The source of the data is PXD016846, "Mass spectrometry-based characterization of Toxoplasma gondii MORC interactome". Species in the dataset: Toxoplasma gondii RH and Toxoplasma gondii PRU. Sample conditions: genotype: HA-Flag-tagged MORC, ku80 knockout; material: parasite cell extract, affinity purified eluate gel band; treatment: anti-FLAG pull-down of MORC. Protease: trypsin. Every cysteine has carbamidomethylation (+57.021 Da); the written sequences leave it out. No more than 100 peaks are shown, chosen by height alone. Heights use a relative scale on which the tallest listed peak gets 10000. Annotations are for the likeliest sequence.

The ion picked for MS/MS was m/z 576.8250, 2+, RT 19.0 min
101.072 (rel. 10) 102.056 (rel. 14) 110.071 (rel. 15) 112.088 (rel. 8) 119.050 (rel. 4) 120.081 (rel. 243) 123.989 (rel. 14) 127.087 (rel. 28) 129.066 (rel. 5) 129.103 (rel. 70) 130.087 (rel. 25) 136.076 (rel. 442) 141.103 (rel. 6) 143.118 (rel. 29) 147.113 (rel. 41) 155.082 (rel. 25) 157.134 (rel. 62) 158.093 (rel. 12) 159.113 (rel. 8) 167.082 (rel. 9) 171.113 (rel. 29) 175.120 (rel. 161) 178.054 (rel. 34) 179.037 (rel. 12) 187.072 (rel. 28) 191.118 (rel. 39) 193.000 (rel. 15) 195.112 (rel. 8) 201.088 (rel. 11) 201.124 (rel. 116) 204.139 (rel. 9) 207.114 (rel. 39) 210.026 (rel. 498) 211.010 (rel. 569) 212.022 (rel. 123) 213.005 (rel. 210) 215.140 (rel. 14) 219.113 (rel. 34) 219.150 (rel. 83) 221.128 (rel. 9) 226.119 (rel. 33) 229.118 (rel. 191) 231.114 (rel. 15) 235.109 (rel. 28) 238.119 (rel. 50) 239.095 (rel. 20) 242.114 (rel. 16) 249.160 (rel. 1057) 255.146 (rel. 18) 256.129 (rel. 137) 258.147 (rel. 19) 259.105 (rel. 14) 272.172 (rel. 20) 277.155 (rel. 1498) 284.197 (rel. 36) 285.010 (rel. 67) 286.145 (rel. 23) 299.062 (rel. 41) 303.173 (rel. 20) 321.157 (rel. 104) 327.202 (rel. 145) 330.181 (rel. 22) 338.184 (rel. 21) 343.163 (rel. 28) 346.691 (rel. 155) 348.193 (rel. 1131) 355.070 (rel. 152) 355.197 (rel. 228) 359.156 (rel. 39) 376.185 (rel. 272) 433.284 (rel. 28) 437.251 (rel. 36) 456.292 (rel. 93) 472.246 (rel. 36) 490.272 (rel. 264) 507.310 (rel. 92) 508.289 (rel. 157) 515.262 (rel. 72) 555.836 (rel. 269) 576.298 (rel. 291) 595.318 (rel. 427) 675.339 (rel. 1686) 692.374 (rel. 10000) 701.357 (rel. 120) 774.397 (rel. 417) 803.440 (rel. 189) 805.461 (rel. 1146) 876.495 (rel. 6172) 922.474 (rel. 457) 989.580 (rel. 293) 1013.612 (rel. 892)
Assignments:
692.37 → y6
876.50 → y8
277.16 → b2
805.46 → y7
348.19 → b3
249.16 → a2
136.08 → imm(Y)
595.32 → y5
989.58 → y9
355.20 → internal-PSAV
175.12 → y1
508.29 → y4
346.69 → y6²⁺
256.13 → internal-PSA
321.16 → y2-NH3
238.12 → internal-PSA-H2O
437.25 → y3
143.12 → internal-AV-CO
171.11 → internal-AV
330.18 → b3-H2O
338.18 → y2
258.15 → internal-SAV
158.09 → y1-NH3
112.09 → imm(R-NH3)
Rank 1: YLAIPSAVYR - secure
PTMs: none | Elemental formula: C55H85N13O14 | Calculated mass: 1151.6339 Da | Explained intensity: 73% | Backbone bonds with an ion: 9 of 9 | Protein match: AP2 domain transcription factor AP2IX-4 (BN1205_082810, B9QDW5) | Protein positions: 466-475 | Protein's organism: Toxoplasma gondii | Precursor neutral mass: 1151.635 Da | Stretches of unproven order: none